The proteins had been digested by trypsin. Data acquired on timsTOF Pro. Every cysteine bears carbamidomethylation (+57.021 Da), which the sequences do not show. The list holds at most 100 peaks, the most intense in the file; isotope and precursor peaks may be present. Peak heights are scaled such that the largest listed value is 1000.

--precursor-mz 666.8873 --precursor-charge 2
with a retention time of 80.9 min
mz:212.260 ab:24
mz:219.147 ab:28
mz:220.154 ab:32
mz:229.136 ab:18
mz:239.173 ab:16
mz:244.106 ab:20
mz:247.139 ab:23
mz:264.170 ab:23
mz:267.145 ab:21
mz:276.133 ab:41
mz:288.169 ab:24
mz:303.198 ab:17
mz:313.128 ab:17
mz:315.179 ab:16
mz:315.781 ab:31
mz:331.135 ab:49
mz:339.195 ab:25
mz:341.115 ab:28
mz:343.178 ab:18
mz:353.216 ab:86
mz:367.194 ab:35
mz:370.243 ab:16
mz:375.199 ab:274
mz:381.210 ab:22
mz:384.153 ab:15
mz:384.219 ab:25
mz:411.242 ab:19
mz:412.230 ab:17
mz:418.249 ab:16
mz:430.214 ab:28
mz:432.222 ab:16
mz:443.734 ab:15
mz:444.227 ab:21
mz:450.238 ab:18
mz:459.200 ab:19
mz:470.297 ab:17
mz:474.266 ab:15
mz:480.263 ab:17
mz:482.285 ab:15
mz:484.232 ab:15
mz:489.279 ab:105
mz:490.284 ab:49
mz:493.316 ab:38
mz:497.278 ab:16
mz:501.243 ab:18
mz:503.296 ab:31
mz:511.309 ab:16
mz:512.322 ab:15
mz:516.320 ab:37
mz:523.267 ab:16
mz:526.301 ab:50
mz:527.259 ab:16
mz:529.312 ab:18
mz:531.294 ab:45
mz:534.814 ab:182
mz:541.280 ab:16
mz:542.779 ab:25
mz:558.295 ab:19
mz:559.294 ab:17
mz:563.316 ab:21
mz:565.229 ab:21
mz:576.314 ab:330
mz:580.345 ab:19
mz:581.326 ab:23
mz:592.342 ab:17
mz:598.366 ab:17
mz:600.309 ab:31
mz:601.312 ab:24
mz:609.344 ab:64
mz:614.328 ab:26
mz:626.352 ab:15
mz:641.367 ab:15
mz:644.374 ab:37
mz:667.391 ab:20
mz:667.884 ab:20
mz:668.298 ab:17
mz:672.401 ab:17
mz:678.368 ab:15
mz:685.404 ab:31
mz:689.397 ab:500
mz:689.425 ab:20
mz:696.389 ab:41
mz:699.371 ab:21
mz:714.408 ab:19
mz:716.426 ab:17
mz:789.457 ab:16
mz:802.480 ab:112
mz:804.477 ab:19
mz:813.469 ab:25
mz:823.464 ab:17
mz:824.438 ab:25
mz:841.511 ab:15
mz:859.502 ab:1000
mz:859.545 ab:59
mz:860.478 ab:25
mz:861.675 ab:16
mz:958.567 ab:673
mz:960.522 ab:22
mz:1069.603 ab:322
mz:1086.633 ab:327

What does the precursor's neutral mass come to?
1331.760 Da, found by subtracting 1.00728 from the m/z and multiplying the difference by 2.

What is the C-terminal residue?
K, lysine.

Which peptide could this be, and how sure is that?
VFQVGIISWGVK 99%

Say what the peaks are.
y_3 +GVK	303.198
y_4 +W	489.279
y_5 +S	576.314
y_6 +I	689.397
y_7 +I	802.480
y_8 +G	859.502
y_9 +V	958.567
y_10 +Q	1086.633
b_2 +VF	247.139
b_3 +Q	375.199
b_4 +V	474.266
b_5 +G	531.294
b_6 +I	644.374
y_5-H2O	558.295
y_10-NH3	1069.603
y_10-H2O^2	534.814
b_2-H2O	229.136
a_2	219.147
a_5	503.296
int. WG	244.106
int. FQ	276.133
int. WGV	343.178
int. FQVG	432.222
y_4+i	490.284

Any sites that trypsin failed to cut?
No missed sites.